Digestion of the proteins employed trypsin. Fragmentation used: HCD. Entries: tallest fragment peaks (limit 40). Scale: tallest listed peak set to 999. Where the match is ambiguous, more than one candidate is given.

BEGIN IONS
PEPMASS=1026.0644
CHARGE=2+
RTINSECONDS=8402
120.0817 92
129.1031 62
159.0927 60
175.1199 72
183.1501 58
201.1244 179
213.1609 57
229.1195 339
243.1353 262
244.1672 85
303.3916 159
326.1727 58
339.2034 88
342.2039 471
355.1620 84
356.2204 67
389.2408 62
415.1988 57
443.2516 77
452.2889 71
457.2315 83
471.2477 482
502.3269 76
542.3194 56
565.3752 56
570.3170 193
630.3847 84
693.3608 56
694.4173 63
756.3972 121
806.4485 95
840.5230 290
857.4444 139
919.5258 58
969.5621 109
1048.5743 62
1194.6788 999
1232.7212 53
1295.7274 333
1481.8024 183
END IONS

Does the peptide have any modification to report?
No.

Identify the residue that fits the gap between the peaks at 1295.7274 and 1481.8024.
Peak-to-peak difference 186.0750; matches tryptophan (W), residue mass 186.0793.

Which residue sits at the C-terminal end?
K, that is, lysine.

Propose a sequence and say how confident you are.
DLLEVWTPQEPIQLLEK [very strong, 99%]

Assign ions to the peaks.
1194.6788 y10 | 471.2477 b4 | 342.2039 b3 | 229.1195 b2 | 1295.7274 y11 | 840.5230 y7 | 243.1353 int. LE | 570.3170 b5 | 1481.8024 y12 | 201.1244 a2 | 857.4444 b7 | 756.3972 b6 | 969.5621 y8 | 339.2034 int. PIQ | 355.1620 int. PQE | 630.3847 y5 | 443.2516 a4 | 502.3269 y4 | 452.2889 int. PIQL | 356.2204 int. LLE | 694.4173 int. PIQLLE | 129.1031 y1-H2O | 389.2408 y3 | 159.0927 imm. W | 415.1988 int. EVW | 693.3608 int. PQEPIQ | 565.3752 int. PIQLL | 542.3194 a5

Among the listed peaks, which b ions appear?
b2, b3, b4, b5, b6 and b7.

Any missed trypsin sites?
Zero.

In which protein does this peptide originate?
Large ribosomal subunit protein mL44 (mRpL44, Q7K141), residues 233 to 249.

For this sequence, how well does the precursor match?
Referenced to the computed m/z of 1026.0566, the error is +7.6 ppm.